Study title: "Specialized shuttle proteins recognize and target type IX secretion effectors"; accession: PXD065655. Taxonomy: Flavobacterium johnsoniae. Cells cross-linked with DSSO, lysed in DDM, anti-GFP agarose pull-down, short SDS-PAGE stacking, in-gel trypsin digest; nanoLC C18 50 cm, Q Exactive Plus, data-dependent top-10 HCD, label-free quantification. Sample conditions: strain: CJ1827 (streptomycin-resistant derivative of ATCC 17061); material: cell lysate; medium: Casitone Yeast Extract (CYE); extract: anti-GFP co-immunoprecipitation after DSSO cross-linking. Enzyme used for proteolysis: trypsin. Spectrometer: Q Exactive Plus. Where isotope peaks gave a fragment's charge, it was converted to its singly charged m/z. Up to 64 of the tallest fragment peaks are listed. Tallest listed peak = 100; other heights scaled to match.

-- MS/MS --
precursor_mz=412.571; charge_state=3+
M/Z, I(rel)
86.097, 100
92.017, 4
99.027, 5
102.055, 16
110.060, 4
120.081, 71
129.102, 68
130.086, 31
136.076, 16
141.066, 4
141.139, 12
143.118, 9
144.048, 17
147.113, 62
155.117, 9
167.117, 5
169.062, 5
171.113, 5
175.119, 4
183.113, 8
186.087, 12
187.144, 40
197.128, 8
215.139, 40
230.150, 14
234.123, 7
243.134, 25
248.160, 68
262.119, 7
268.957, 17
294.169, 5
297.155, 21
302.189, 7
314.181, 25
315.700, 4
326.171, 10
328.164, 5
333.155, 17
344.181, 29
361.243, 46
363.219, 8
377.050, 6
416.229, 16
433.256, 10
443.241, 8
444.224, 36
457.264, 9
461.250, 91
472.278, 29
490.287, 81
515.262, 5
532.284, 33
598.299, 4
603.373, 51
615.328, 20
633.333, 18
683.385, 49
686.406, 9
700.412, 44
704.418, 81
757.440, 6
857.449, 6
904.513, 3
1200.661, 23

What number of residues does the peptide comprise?
11 residues long.

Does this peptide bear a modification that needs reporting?
No, none.

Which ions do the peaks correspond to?
147.113 [y1 +K], 248.160 [y2 +T], 361.243 [y3 +L], 490.287 [y4 +E], 603.373 [y5 +L], 302.189 [y5^2], 704.418 [y6 +T], 314.181 [b3 +KAN], 461.250 [b4 +F], 532.284 [b5 +A], 633.333 [b6 +T], 129.102 [y1-18], 130.086 [y1-17], 230.150 [y2-18], 472.278 [y4-18], 686.406 [y6-18], 757.440 [y7-18], 904.513 [y8-18], 183.113 [b2-17], 297.155 [b3-17], 443.241 [b4-18], 444.224 [b4-17], 515.262 [b5-17], 615.328 [b6-18], 857.449 [b8-18], 433.256 [a4], 186.087 [int. AN], 187.144 [int. TL-28], 197.128 [int. TL-18], 215.139 [int. TL], 234.123 [int. NF-28], 243.134 [int. LE], 262.119 [int. NF], 326.171 [int. TLE-18], 333.155 [int. ANF], 344.181 [int. TLE], 457.264 [int. TLEL], 86.097 [imm L/I], 102.055 [imm E], 120.081 [imm F]

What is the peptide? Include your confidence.
KANFATLELTK, secure